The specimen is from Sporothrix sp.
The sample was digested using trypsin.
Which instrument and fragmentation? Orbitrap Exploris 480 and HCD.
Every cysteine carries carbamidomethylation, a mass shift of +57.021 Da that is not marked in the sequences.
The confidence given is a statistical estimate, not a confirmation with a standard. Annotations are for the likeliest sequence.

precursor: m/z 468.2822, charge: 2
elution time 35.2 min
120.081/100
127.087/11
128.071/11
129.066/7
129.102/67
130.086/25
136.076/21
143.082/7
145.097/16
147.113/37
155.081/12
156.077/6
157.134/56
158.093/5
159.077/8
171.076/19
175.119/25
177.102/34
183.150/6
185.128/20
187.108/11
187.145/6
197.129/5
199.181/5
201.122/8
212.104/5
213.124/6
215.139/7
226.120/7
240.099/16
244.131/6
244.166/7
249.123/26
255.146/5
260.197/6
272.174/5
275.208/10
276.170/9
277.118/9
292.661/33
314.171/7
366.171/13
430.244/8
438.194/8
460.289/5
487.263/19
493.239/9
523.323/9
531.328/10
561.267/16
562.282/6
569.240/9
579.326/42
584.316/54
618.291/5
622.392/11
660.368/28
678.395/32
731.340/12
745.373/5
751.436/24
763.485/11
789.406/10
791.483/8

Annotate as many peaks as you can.
ion	m/z
y1+	147.113
y2+	275.208
y4+	523.323
y5+	622.392
y6+	751.436
b2+	185.128
b3+	314.171
y1-H2O+	129.102
y1-NH3+	130.086
a2+	157.134
imm. F	120.081

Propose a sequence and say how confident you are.
ALEVTFKK
Assignment confidence: 99%